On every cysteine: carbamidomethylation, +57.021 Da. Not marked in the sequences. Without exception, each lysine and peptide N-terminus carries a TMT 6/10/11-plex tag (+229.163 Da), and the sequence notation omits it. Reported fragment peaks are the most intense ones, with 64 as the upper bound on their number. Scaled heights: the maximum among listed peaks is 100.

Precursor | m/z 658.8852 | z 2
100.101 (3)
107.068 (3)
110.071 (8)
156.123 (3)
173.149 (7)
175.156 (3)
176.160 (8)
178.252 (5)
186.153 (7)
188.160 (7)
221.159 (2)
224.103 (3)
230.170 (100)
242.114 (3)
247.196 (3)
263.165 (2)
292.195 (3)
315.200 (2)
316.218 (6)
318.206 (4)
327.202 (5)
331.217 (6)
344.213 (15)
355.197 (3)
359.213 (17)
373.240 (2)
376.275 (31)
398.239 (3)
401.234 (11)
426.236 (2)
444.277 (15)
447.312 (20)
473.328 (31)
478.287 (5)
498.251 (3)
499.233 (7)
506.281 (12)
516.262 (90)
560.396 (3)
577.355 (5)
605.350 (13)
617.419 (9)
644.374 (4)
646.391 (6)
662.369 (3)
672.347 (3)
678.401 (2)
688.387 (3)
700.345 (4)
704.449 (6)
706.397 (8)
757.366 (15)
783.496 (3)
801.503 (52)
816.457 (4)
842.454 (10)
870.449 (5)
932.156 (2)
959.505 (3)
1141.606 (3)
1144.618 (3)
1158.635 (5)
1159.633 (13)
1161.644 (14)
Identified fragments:
376.28: y1
447.31: y2
560.40: y3
617.42: y4
704.45: y5
801.50: y6
344.21: b1
401.23: b2
516.26: b3
700.35: b5
757.37: b6
870.45: b7
783.50: y6-H2O
498.25: b3-H2O
499.23: b3-NH3
316.22: a1
373.24: a2
672.35: a5
842.45: a7
224.10: internal-PSG-H2O
242.11: internal-PSG
355.20: internal-PSGL
426.24: internal-PSGLA
230.17: whole tag
Best candidate: NGDPSGLAK - 99%
Mods: only the fixed ones
Monoisotopic mass: 1315.7502 Da
Intensity explained: 61%
Backbone bonds with an ion: 8 of 8
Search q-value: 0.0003
Source protein: Phosphatidate phosphatase LPIN1 (LPIN1, Q14693)
Taxon: Homo sapiens
Neutral mass: 1315.756 Da
Residues whose order the peaks leave open: none

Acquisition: Taxon: Homo sapiens. Recorded for this sample: material: secretome (cell culture supernatant). The protein sample was treated with trypsin for digestion. The instrument in this experiment was Q Exactive.